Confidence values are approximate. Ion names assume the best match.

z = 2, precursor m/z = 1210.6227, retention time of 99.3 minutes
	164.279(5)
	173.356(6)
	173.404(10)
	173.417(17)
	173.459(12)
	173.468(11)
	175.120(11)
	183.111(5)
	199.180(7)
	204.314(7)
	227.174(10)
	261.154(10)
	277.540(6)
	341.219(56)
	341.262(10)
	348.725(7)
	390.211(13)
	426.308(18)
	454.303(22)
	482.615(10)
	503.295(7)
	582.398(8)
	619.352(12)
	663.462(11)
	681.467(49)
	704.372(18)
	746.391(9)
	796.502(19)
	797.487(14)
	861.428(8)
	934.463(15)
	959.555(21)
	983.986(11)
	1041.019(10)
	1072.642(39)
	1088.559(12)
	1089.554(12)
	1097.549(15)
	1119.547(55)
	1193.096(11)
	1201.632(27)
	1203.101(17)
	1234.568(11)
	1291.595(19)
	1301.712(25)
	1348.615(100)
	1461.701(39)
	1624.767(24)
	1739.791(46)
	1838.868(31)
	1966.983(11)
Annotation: y1 +R (175.12); y3 +TN (390.21); y4 +I (503.30); y6 +SN (704.37); y8 +TE (934.46); y10 +GQ (1119.55); y11 +D (1234.57); y12 +G (1291.60); y13 +G (1348.62); y14 +I (1461.70); y15 +Y (1624.77); y16 +D (1739.79); y17 +V (1838.87); y18 +K (1966.98); y18++ (983.99); y20++ +NL (1097.55); b2 +LL (227.17); b3 +N (341.22); b4 +L (454.30); b5 +K (582.40); b6 +V (681.47); b7 +D (796.50); b8 +Y (959.56); b9 +I (1072.64); b12 +GGD (1301.71); b6-H2O (663.46); a2 (199.18); a4 (426.31); prec-H2O++ (1201.63)
Candidates, best first:
#1 LLNLKVDYIGGDGQTESNITNR, high, 99%
Precursor error: -1.4 ppm
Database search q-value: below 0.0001
Protein: Sugar-binding protein (WMQ36_28055, A0ABV1DFM2)

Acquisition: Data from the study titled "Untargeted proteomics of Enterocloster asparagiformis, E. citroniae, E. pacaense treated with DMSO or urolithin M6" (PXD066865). Sample details: material: cell lysate; treatment: vehicle (DMSO); time: 4 h. Protease for the digest: trypsin. Measured on Orbitrap Fusion.